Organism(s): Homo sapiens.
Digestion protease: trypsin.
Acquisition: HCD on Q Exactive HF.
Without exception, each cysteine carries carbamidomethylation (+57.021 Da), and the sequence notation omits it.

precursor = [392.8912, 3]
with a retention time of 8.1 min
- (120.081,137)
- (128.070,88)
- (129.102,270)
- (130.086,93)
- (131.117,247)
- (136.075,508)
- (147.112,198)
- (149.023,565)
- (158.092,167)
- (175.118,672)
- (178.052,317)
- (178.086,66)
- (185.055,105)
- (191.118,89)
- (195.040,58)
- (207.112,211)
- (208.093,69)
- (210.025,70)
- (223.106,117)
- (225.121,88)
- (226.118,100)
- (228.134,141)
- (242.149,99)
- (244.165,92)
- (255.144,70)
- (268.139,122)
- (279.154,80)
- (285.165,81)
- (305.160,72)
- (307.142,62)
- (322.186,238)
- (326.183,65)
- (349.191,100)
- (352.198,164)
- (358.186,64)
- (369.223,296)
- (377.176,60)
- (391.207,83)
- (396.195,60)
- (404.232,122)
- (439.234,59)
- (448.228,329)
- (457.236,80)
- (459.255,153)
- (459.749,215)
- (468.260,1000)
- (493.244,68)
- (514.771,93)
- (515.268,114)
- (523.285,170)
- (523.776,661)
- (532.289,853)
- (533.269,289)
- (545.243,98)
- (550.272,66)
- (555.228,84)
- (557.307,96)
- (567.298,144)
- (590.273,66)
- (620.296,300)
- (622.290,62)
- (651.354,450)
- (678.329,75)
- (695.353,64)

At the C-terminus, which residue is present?
R, that is, arginine.

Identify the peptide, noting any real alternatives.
{"LQQRPGQPPR": 0.99}

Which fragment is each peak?
158.092  y1-NH3
175.118  y1
225.121  b2-NH3
226.118  internal QP
242.149  b2
255.144  y2-NH3
285.165  internal QR
326.183  y6++
352.198  b3-H2O
369.223  y3
404.232  y7++
459.749  y8-NH3++
468.260  y8++
523.776  y9-NH3++
532.289  y9++
651.354  y6